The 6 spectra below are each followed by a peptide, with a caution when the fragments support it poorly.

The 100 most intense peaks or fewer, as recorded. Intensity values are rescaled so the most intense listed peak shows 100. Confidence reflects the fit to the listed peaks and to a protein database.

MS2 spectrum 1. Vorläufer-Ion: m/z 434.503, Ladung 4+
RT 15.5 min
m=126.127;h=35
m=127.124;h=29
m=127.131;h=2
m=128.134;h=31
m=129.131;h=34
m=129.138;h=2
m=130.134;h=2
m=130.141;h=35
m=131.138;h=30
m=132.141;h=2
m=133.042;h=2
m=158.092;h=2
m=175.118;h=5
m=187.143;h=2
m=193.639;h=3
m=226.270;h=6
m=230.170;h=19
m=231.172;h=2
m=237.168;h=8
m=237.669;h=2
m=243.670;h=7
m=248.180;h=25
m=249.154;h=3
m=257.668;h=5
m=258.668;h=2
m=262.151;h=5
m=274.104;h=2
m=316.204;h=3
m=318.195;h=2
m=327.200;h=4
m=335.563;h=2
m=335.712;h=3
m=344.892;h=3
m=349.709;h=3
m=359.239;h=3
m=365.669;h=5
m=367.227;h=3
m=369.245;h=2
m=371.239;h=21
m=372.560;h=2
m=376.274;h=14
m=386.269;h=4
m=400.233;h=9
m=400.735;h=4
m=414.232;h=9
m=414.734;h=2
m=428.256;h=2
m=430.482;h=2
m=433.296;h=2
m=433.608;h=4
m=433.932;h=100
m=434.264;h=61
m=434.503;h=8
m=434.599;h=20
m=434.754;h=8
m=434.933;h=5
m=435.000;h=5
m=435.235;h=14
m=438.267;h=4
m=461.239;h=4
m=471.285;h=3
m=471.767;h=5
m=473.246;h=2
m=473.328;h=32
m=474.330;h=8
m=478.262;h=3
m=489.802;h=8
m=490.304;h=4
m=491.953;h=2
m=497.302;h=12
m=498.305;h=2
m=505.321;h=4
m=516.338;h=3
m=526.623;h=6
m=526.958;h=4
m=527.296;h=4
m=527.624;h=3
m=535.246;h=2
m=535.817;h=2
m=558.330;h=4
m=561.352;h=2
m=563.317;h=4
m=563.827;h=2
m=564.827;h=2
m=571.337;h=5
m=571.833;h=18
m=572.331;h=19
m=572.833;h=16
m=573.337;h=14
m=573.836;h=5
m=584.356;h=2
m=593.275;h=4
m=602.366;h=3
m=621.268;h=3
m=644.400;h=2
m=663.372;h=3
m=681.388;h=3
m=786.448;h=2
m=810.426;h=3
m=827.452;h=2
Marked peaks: -
ID: no reliable match

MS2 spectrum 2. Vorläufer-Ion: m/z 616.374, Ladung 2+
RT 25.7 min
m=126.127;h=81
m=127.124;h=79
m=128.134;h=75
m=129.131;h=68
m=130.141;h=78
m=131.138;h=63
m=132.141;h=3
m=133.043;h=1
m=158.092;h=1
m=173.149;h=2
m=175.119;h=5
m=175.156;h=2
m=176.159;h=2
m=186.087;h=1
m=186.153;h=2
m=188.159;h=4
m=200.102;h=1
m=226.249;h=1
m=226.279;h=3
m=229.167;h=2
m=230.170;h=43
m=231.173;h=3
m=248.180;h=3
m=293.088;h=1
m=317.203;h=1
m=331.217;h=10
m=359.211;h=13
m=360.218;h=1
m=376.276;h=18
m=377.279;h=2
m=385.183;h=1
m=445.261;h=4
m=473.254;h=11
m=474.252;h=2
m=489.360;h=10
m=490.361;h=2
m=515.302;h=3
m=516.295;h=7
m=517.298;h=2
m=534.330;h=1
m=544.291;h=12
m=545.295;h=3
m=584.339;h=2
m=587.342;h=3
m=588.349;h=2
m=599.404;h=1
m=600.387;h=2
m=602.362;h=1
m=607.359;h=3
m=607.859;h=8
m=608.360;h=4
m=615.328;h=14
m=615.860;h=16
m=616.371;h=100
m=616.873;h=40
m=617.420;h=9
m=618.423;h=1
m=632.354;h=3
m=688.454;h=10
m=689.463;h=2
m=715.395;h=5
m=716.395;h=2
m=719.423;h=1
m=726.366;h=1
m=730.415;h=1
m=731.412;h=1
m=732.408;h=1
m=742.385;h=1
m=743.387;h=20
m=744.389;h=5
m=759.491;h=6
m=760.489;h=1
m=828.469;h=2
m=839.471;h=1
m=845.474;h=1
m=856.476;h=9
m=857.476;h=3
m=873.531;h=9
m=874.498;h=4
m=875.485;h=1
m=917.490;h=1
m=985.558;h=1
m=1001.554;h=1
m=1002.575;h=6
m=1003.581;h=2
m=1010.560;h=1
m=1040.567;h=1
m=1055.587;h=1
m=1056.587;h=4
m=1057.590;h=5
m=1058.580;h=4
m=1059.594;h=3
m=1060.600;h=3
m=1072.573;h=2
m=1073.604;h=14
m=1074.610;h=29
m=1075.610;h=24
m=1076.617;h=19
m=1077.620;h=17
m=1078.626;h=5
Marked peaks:
126.127 → tag reporter
127.124 → tag reporter
128.134 → tag reporter
129.131 → tag reporter
130.141 → tag reporter
131.138 → tag reporter
132.141 → tag reporter M+1
158.092 → internal-NA-CO
186.087 → internal-NA
200.102 → internal-AQ
230.170 → intact tag
231.173 → intact tag M+1
331.217 → a1
359.211 → b1
360.218 → b1 M+1
376.276 → y1
377.279 → y1 M+1
385.183 → internal-NAAQ
445.261 → a2
473.254 → b2
489.360 → y2
490.361 → y2 M+1
516.295 → a3
517.298 → a3 M+1
544.291 → b3
545.295 → b3 M+1
599.404 → y3-H2O
600.387 → y3-NH3
607.859 → parent-NH3 2+
608.360 → parent-NH3 2+ M+1
616.371 → parent 2+
616.873 → parent 2+ M+1
688.454 → y4
689.463 → y4 M+1
715.395 → a5
716.395 → a5 M+1
726.366 → b5-NH3
743.387 → b5
744.389 → b5 M+1
759.491 → y5
760.489 → y5 M+1
856.476 → b6
857.476 → b6 M+1
873.531 → y6
ID: [+229.1629]-ENAAQLK[+229.1629] - unlikely, 30%

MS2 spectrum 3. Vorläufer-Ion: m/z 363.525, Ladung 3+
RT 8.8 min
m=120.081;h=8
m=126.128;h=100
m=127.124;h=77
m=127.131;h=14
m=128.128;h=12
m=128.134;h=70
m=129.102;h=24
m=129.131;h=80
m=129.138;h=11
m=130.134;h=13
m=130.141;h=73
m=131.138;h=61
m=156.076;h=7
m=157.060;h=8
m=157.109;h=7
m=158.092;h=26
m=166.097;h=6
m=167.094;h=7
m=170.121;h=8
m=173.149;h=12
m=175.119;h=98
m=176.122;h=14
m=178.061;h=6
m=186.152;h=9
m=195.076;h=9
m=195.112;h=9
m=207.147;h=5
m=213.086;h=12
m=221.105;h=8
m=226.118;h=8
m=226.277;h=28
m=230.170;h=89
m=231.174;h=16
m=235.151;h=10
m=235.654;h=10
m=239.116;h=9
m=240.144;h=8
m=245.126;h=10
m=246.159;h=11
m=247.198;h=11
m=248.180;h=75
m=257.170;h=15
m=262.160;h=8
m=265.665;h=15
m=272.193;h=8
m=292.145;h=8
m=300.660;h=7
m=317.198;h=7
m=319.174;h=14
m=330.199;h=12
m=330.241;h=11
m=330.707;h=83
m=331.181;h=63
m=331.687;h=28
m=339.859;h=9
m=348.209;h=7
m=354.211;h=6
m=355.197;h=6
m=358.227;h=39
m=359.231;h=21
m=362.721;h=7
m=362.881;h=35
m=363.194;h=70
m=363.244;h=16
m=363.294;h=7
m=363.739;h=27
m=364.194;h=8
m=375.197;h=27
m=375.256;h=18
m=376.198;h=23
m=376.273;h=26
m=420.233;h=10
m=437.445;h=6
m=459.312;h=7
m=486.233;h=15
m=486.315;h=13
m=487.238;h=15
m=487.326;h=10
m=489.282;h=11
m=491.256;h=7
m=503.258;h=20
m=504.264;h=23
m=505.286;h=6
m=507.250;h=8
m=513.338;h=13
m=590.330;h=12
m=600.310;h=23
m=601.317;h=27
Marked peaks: -
ID: unidentified

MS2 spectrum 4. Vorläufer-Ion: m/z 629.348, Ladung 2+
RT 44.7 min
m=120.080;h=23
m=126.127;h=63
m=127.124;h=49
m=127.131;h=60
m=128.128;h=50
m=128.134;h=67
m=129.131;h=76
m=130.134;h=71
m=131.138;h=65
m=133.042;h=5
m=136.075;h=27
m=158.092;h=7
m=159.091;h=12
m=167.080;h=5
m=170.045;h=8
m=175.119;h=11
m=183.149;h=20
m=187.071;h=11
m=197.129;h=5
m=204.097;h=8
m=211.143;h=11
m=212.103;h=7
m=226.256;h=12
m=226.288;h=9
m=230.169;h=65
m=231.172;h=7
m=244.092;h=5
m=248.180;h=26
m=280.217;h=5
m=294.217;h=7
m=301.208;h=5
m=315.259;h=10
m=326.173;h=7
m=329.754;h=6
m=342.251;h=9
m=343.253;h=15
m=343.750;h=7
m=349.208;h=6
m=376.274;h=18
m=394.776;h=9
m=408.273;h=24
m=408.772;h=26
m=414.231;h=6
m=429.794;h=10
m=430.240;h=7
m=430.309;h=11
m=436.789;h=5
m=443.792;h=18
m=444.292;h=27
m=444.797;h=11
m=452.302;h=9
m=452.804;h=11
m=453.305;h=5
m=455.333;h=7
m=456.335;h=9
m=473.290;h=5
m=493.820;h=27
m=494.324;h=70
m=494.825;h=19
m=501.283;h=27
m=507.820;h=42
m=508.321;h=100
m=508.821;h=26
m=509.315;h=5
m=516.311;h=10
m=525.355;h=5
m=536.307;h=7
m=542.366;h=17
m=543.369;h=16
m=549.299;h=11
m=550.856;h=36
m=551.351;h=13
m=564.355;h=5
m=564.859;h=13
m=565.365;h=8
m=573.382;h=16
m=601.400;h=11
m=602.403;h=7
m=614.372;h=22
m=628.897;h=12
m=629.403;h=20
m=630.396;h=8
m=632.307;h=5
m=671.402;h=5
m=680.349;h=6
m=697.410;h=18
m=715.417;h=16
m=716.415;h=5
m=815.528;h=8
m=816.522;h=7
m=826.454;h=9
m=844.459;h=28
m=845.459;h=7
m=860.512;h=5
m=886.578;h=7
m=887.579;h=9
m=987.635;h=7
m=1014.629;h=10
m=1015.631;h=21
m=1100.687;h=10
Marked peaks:
126.127 → tag reporter
127.124 → tag reporter
127.131 → tag reporter
128.128 → tag reporter
128.134 → tag reporter
129.131 → tag reporter
130.134 → tag reporter
131.138 → tag reporter
187.071 → y2-NH3
204.097 → y2
230.169 → intact tag
231.172 → intact tag M+1
301.208 → b1
414.231 → y4
473.290 → a3
501.283 → b3
614.372 → b4
697.410 → b5-H2O
715.417 → b5
716.415 → b5 M+1
826.454 → b6-H2O
844.459 → b6
845.459 → b6 M+1
ID: [+229.1629]-AEALTEPLNA - likely, 70%

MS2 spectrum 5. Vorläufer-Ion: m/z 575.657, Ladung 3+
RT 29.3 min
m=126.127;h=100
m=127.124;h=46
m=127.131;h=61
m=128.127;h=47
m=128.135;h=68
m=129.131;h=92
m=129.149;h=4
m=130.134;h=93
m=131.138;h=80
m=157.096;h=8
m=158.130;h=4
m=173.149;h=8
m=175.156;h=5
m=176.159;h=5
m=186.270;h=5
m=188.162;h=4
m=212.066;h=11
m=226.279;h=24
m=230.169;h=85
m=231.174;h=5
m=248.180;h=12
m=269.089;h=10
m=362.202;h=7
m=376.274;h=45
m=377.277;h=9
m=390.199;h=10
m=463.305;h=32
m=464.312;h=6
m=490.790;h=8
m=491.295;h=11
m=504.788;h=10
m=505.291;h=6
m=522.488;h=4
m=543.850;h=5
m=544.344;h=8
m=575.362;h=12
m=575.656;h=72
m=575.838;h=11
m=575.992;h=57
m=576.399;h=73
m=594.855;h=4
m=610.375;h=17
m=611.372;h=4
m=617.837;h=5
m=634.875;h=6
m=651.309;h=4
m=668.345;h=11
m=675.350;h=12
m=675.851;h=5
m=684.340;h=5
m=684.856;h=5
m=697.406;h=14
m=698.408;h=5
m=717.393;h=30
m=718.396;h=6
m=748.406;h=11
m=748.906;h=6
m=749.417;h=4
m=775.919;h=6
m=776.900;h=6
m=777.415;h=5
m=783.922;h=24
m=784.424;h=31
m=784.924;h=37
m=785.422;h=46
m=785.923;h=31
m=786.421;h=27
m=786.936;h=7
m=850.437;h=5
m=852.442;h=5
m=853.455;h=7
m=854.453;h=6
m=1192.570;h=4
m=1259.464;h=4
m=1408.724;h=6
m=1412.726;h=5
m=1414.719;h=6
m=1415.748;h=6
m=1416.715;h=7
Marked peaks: -
ID: unassigned

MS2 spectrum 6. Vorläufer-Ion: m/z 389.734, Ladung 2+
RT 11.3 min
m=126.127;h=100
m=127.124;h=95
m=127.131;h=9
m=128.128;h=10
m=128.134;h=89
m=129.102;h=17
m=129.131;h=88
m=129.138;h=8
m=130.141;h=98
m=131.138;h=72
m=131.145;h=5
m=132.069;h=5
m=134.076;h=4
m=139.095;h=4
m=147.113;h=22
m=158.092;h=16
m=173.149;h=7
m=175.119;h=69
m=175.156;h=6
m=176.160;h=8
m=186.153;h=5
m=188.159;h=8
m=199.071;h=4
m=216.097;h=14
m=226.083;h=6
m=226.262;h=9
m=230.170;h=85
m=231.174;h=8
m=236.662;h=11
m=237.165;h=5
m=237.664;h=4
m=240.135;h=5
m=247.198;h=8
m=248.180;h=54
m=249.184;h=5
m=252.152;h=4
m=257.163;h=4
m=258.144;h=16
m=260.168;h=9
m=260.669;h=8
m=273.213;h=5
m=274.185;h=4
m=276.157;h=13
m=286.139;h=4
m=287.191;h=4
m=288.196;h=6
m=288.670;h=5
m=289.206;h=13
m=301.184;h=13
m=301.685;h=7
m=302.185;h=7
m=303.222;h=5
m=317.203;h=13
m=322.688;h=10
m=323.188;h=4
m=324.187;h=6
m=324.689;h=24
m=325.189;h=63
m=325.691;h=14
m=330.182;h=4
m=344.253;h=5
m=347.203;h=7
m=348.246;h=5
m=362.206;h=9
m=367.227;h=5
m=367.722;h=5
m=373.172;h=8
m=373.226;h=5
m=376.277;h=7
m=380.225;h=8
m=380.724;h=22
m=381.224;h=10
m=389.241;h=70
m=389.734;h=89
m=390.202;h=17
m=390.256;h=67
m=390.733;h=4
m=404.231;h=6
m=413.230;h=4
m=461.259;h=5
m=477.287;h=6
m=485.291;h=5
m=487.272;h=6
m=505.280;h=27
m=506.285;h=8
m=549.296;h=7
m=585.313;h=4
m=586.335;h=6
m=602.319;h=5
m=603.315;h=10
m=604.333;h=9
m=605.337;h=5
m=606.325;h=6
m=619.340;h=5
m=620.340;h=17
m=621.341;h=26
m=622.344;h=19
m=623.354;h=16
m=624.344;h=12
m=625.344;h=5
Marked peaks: -
ID: no reliable match

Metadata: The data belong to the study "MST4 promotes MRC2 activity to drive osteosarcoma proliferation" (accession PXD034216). The sample originates from Homo sapiens. The digesting enzyme was trypsin. Spectra from Orbitrap Fusion, fragmentation method HCD.